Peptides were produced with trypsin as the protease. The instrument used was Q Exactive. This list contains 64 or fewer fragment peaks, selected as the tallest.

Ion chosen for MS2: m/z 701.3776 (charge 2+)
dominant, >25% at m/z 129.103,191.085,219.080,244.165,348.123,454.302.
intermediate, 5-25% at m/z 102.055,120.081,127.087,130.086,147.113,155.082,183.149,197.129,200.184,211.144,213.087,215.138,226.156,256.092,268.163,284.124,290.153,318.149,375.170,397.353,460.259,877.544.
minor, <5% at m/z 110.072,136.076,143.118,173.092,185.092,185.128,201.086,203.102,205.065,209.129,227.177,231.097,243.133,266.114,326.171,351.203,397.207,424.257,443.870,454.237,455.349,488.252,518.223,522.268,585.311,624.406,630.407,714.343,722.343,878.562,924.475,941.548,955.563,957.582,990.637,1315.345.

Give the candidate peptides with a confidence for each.
M[Oxidation]AEIGIM[Oxidation]GIPIPK
P(correct): 99%

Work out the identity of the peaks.
y2 244.165, b2 219.080, b3 348.123, y4 454.302, a2 191.085, y1-H2O 129.103, b2-CH4SO 155.082, y1 147.113, b3-CH4SO 284.124, internal IP-CO 183.149, internal GIM[Oxidation] 318.149, y2-H2O 226.156, y9-CH4SO 877.544, y1-NH3 130.086, internal IP 211.144, imm. E 102.055, internal GIP 268.163, internal GIM[Oxidation]G 375.170, internal EI-CO 215.138, y10-CH4SO 990.637, internal M[Oxidation]G 205.065, y6 624.406, y9 941.548, internal AE 201.086, internal EI 243.133, b5 518.223, internal AE-CO 173.092, b4-CH4SO 397.207

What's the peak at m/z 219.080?
The ion b2 accounts for m/z 219.080: the first 2 residues (MA), charge 1+.